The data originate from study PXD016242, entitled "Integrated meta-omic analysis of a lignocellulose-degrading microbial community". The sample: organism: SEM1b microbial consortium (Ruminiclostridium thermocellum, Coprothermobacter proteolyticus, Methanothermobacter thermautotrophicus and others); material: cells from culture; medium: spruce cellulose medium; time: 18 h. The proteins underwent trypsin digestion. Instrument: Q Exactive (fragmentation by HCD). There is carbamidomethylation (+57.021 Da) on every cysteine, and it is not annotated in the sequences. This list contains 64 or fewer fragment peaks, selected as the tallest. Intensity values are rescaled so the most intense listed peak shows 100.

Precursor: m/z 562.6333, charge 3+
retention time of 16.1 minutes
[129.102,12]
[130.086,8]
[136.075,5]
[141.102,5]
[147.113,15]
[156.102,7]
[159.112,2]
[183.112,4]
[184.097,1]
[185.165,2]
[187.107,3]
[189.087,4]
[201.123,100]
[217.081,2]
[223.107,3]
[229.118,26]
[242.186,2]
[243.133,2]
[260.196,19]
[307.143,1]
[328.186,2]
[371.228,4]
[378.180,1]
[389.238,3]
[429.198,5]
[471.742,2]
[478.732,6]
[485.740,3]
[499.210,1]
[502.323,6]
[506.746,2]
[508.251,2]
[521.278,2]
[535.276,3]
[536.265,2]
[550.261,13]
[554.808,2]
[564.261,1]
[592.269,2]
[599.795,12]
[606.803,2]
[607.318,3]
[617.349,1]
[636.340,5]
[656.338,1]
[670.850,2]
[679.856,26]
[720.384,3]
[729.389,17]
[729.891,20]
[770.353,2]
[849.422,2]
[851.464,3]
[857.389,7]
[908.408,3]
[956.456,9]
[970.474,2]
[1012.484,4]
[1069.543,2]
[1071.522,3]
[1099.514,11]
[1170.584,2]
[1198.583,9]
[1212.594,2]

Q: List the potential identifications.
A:
  DIVSYTRPHDIEIK, probability 99%

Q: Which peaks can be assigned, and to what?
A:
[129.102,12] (y1-H2O+)
[130.086,8] (y1-NH3+)
[136.075,5] (Imm-Y)
[141.102,5] (none)
[147.113,15] (y1+)
[156.102,7] (none)
[159.112,2] (internal VS-CO)
[183.112,4] (none)
[184.097,1] (none)
[185.165,2] (none)
[187.107,3] (internal VS)
[189.087,4] (none)
[201.123,100] (a2+)
[217.081,2] (none)
[223.107,3] (none)
[229.118,26] (b2+)
[242.186,2] (y2-H2O+)
[243.133,2] (internal IE)
[260.196,19] (y2+)
[307.143,1] (none)
[328.186,2] (b3+)
[371.228,4] (y3-H2O+)
[378.180,1] (none)
[389.238,3] (y3+)
[429.198,5] (none)
[471.742,2] (none)
[478.732,6] (none)
[485.740,3] (none)
[499.210,1] (none)
[502.323,6] (y4+)
[506.746,2] (none)
[508.251,2] (internal SYTR)
[521.278,2] (none)
[535.276,3] (b9++)
[536.265,2] (none)
[550.261,13] (none)
[554.808,2] (y9++)
[564.261,1] (none)
[592.269,2] (internal PHDIE)
[599.795,12] (none)
[606.803,2] (none)
[607.318,3] (none)
[617.349,1] (y5+)
[636.340,5] (y10++)
[656.338,1] (none)
[670.850,2] (y11-H2O++)
[679.856,26] (y11++)
[720.384,3] (y12-H2O++)
[729.389,17] (y12++)
[729.891,20] (y12++ isotope)
[770.353,2] (none)
[849.422,2] (none)
[851.464,3] (y7+)
[857.389,7] (none)
[908.408,3] (none)
[956.456,9] (none)
[970.474,2] (none)
[1012.484,4] (none)
[1069.543,2] (b9+)
[1071.522,3] (none)
[1099.514,11] (none)
[1170.584,2] (none)
[1198.583,9] (none)
[1212.594,2] (none)

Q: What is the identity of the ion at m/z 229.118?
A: Ion: b2+. m/z: 229.118. Corresponds to the first 2 residues (DI), charge 1+.

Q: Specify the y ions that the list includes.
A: y1, y2, y3, y4, y5, y7, y9, y10, y11 and y12.

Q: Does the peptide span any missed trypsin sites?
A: The peptide contains none.